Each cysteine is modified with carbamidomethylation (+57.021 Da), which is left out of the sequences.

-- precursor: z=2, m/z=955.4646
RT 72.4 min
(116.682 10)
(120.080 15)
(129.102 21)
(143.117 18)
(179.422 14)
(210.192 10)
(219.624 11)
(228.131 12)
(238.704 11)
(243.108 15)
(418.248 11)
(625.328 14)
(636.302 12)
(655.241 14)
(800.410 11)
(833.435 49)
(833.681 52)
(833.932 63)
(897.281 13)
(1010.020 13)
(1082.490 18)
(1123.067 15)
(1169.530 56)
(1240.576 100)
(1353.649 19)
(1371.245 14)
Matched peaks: 1082.490 = y10; 1169.530 = y11; 1240.576 = y12; 1353.649 = y13; 228.131 = b3; 143.117 = a2; 120.080 = imm F
Proposed sequence: GLGSNQIASLEREFGSTGS
ID confidence: 0.90
Modifications: none; Molecular formula: C79H128N24O31; Calculated monoisotopic mass: 1908.9177 Da; Explained intensity: 39%; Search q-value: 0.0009; Organism: Streptomyces coelicolor; Observed mass: 1908.915 Da; Residues the ladder does not order: G1-G3, S4-Q6, L10-S19

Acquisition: Sample species: Streptomyces coelicolor A3(2). Sample conditions: strain: A3(2); material: 70S ribosome fraction; genotype: wblC deletion mutant; treatment: tetracycline; dose: 0.25 µg/ml; time: 2 h. Proteins were cut into peptides with trypsin. Spectra were acquired by HCD fragmentation; the instrument was Q Exactive.